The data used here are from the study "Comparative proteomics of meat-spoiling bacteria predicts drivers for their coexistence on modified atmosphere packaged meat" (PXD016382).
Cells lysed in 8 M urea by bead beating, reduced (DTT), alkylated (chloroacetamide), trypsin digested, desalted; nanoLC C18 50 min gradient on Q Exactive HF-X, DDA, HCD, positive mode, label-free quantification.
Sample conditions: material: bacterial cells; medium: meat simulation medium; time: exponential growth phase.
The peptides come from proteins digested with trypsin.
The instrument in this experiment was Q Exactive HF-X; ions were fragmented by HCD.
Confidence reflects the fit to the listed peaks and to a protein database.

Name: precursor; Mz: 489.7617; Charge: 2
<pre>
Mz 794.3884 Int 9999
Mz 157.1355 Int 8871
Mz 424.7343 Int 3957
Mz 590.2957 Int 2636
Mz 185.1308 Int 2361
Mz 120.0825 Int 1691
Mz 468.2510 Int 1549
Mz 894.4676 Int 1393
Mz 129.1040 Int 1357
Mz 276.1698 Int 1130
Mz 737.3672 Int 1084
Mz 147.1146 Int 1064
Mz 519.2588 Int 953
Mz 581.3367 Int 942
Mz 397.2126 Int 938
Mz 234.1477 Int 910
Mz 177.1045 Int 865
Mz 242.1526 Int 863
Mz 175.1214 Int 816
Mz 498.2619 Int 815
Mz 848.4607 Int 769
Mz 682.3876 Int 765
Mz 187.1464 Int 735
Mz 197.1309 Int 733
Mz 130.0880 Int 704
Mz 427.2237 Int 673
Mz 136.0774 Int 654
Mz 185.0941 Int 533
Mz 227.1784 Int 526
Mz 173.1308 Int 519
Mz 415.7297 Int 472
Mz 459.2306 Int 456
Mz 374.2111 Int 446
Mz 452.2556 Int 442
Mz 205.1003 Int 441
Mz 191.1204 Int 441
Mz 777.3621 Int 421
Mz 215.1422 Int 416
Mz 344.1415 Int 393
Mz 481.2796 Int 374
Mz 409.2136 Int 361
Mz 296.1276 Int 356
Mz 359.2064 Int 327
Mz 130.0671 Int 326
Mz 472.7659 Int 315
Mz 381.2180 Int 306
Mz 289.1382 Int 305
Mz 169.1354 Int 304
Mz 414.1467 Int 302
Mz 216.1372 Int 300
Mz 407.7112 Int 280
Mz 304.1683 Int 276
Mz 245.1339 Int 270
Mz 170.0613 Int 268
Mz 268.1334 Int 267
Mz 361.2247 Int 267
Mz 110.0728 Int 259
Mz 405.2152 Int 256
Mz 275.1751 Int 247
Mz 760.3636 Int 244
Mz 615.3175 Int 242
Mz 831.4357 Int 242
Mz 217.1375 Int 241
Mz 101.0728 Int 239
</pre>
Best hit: AIGFANETR [near certain, 99%]
Molecular formula: C42H67N13O14
Bonds covered: 7 of 8
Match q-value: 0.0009
Observed mass: 977.509 Da
Fragment ions:
120.0825 imm(F)
157.1355 a2
175.1214 y1
177.1045 internal GF-CO
185.1308 b2
205.1003 internal GF
242.1526 b3
276.1698 y2
405.2152 y3
519.2588 y4
590.2957 y5
737.3672 y6
777.3621 y7-NH3
794.3884 y7